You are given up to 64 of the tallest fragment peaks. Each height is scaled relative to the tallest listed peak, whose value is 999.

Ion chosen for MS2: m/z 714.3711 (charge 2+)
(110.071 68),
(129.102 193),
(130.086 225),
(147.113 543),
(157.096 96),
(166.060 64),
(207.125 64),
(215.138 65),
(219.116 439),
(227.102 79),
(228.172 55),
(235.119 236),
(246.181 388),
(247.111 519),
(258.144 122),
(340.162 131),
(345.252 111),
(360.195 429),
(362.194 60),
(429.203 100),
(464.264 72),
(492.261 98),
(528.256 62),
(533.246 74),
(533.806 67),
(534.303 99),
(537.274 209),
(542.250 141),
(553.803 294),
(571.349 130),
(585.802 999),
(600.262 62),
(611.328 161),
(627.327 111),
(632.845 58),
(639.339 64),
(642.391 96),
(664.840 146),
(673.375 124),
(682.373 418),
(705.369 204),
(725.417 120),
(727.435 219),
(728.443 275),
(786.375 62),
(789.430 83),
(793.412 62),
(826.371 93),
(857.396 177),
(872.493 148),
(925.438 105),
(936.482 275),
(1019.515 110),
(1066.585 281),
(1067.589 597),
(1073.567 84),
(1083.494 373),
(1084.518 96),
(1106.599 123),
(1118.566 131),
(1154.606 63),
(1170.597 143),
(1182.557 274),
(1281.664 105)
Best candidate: VGTPHFM[Oxidation]APEVVK (99%)
Modifications: oxidation on M7
Monoisotopic mass: 1426.7279 Da
Cleavages seen: 11 of 12
From protein: Peripheral plasma membrane protein CASK (CASK, O14936)
Location: 180-192
Neutral mass: 1426.728 Da
Order not fixed by the main ion series: P9-E10
Fragment ions: H immonium at 110.07, a2 at 129.10, y1-NH3 at 130.09, y1 at 147.11, b2 at 157.10, int(PH-CO) at 207.13, int(PE) at 227.10, y2-H2O at 228.17, int(PH) at 235.12, y2 at 246.18, b3 at 258.14, y3 at 345.25, b8++ at 429.20, a5 at 464.26, b5 at 492.26, b10-H2O++ at 533.25, y9++ at 537.27, b10++ at 542.25, y10-CH4SO++ at 553.80, y5 at 571.35, y10++ at 585.80, int(PHFM[Oxidation]A) at 600.26, y11-H2O++ at 627.33, y6 at 642.39, y12++ at 664.84, parent-CH4SO++ at 682.37, parent-H2O++ at 705.37, y7-CH4SO at 725.42, b7 at 786.38, y7 at 789.43, b8 at 857.40, y8-CH4SO at 872.49, y8 at 936.48, b10 at 1083.49, y10-CH4SO at 1106.60, b11-CH4SO at 1118.57, y10 at 1170.60, b11 at 1182.56

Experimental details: Sampled organism(s): Homo sapiens. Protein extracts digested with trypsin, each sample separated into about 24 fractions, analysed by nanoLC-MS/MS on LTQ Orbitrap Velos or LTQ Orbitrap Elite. Digestion of the proteins employed trypsin. Fragment ions were generated by HCD.